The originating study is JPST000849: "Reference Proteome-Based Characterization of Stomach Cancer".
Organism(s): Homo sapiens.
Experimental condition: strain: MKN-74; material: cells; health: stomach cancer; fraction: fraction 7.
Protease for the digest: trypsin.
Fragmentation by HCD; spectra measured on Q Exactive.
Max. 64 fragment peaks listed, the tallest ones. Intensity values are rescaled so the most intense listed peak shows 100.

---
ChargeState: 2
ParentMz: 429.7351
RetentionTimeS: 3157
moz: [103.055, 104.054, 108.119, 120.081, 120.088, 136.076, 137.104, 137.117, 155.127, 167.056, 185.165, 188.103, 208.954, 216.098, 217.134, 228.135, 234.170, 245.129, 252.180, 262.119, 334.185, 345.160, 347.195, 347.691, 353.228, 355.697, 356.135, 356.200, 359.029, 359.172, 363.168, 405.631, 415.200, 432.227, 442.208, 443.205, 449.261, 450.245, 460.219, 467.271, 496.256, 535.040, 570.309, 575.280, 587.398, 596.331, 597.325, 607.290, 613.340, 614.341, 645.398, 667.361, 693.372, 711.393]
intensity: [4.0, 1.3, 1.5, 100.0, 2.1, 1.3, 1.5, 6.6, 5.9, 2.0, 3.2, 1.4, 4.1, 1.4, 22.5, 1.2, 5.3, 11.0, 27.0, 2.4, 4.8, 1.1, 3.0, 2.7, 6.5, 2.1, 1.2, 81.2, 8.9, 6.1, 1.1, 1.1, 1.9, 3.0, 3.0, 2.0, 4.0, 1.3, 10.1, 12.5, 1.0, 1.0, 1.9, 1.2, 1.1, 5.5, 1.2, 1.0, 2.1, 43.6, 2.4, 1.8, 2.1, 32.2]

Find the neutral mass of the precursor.
M = (m/z − 1.00728) × 2 = 857.456 Da.

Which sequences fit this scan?
FPFNTPK(+8) - 0.99

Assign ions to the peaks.
120.081 is immonium F, 137.117 is y1-H2O+, 155.127 is y1+, 188.103 is internal NT-CO, 216.098 is internal NT, 217.134 is a2+, 234.170 is y2-H2O+, 245.129 is b2+, 252.180 is y2+, 262.119 is internal FN, 345.160 is internal FNT-H2O, 347.195 is y6-H2O++, 347.691 is y6-NH3++, 353.228 is y3+, 356.200 is y6++, 359.172 is internal PFN, 363.168 is internal FNT, 449.261 is y4-H2O+, 450.245 is y4-NH3+, 460.219 is internal PFNT, 467.271 is y4+, 596.331 is y5-H2O+, 607.290 is b5+, 614.341 is y5+, 711.393 is y6+

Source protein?
Asparagine synthetase [glutamine-hydrolyzing] (ASNS, P08243), residues 505 to 511.

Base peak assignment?
The signal at m/z 120.081 is annotated immonium F: the immonium ion of phenylalanine.

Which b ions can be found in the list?
b2 and b5.